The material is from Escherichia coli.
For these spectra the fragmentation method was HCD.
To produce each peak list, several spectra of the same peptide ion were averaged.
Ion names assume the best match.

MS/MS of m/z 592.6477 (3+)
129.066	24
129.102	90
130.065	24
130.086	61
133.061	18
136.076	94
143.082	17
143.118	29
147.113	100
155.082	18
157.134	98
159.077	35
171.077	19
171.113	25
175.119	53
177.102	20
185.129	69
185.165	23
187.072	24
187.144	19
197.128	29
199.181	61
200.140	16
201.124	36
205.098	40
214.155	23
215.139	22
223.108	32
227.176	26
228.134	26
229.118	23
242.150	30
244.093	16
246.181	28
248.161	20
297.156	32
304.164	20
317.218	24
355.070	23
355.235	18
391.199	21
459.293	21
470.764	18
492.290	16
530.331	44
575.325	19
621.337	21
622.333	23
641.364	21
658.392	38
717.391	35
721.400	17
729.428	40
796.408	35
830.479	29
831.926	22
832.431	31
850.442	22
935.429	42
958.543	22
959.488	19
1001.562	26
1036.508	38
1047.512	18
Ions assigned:
- y1, 147.113
- y2, 246.181
- y3, 317.218
- y5, 459.293
- y6, 530.331
- y7, 658.392
- y8, 729.428
- y15++, 796.408
- y16++, 831.926
- b2, 185.129
- b3, 242.150
- b9, 1047.512
- y1-H2O, 129.102
- y1-NH3, 130.086
- y7-NH3, 641.364
- a2, 157.134
- a3, 214.155
- imm(Y), 136.076
- y16++ M+1, 832.431
Candidates: {"LAGYRDEEIAQAAAAVK": "99%"}
Mods: none | Share of listed intensity explained: 43% | Cleavages seen: 10 of 16 | Stretches of unproven order: Y4-I9